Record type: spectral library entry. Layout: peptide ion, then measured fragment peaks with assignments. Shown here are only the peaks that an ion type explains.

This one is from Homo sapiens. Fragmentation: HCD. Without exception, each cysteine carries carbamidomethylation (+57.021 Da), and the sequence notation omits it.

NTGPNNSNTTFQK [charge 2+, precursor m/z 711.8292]
120.081 181 immonium F
127.086 201 int(GP-28)
129.102 730 y1-18
130.086 248 y1-17
147.112 713 y1
155.081 326 int(GP)
188.102 559 a2
198.087 207 b2-18
199.071 206 b2-17
212.101 220 int(PN)
216.097 999 b2
255.107 189 b3-18
257.159 184 y2-18
258.144 398 y2-17
275.170 320 y2
422.236 528 y3
523.287 337 y4
567.266 211 y10-17^2+
575.777 690 y10^2+
595.773 179 y11-17^2+
604.286 429 y11^2+
624.335 199 y5
738.376 311 y6
825.407 655 y7
922.425 341 y8-17
939.456 373 y8
1053.491 275 y9
1150.547 479 y10
1207.567 390 y11
Assignment confidence: 90%

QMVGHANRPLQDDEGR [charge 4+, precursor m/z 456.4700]
158.092 99 y1-17
167.093 150 int(GH-28)
175.119 213 y1
195.089 305 int(GH)
232.140 540 y2
242.095 106 b2-18
266.123 115 int(GHA)
268.126 204 b5-18^2+
361.183 505 y3
398.181 166 b4-18
451.967 285 precursor-18^4+
452.215 207 precursor-17^4+
469.894 454 y12^3+
476.206 277 y4
488.901 265 y13^3+
521.923 185 y14^3+
591.235 235 y5
600.289 340 y10^2+
635.808 999 y11^2+
719.298 138 y6
732.848 247 y13^2+
929.433 96 y8
Assignment confidence: 99%

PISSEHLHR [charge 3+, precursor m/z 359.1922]
110.072 508 immonium H
112.088 25 immonium R-17
147.077 63 int(SS-28)
157.061 40 int(SS-18)
158.093 45 y1-17
173.129 89 int(IS-28)
175.072 60 int(SS)
175.119 604 y1
183.150 790 a2
201.124 55 int(IS)
211.145 111 b2
213.135 23 y3^2+
223.156 36 int(HL-28)
249.099 62 int(EH-18)
251.151 93 int(HL)
267.110 66 int(EH)
281.665 372 y4^2+
294.167 53 y2-18
295.150 55 y2-17
298.177 38 b3
312.179 594 y2
326.159 63 b6^2+
337.181 108 y5-18^2+
346.187 91 y5^2+
354.141 47 int(SEH)
367.198 27 b4-18
380.697 54 y6-18^2+
389.702 296 y6^2+
408.239 32 y3-17
424.213 144 y7-18^2+
425.263 579 y3
433.218 999 y7^2+
441.174 158 int(SSEH)
467.227 25 int(SEHL)
480.755 62 y8-18^2+
486.259 30 a5
489.761 250 y8^2+
496.242 26 b5-18
514.254 51 b5
562.323 369 y4
623.314 28 a6
651.312 42 b6
673.352 25 y5-18
691.369 145 y5
778.397 221 y6
847.420 23 y7-18
865.429 272 y7
Assignment confidence: 99%

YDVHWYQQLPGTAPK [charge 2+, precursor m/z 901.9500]
101.072 132 immonium Q
110.072 814 immonium H
129.103 687 y1-18
130.087 318 y1-17
136.076 305 immonium Y
147.113 513 y1
159.092 75 immonium W
173.093 70 int(TA)
209.141 72 int(VH-28)
226.156 154 y2-18
237.136 253 int(VH)
238.119 105 int(PGT-18)
244.167 999 y2
256.130 73 int(PGT)
279.099 111 b2
315.204 175 y3
324.147 95 int(HW)
327.168 87 int(PGTA)
423.216 81 int(VHW)
487.234 247 a4
515.227 473 b4
570.327 927 y6
673.312 211 a5
683.413 149 y7
701.307 332 b5
713.368 376 y12^2+
762.906 195 y13^2+
811.471 97 y8
864.370 139 b6
893.444 99 precursor-17^2+
939.531 173 y9
992.428 109 b7
1102.596 454 y10
1120.491 216 b8
1233.576 466 b9
1288.676 502 y11
1559.743 89 b13
Assignment confidence: 99%